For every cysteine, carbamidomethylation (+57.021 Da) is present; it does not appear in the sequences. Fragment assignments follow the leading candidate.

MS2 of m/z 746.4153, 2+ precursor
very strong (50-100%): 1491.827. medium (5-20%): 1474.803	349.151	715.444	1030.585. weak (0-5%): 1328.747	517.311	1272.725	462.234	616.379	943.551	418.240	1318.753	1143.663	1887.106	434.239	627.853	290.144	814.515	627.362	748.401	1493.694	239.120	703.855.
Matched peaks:
290.14: y2
418.24: y3
517.31: y4
616.38: y5
715.44: y6
814.52: y7
943.55: y8
1030.59: y9
1143.66: y10
1328.75: y12
349.15: b3
462.23: b4
627.36: y11-18^2+
627.85: y11-17^2+
434.24: a4
Best hit: YGQISEVVVVKDR (high, 99%)
Mods: none
Calculated mass: 1490.8093 Da
Cleavages seen: 10 of 12
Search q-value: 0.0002
Taxon: Homo sapiens

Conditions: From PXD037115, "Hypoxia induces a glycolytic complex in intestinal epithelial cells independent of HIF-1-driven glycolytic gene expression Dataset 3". The biological material was derived from Homo sapiens. Conditions of this sample: strain: Caco-2; material: cells. Protein cleavage by trypsin. Acquisition instrument: Q Exactive. The peak lists were processed by MaxQuant, which moves fragments of known charge to their 1+ m/z.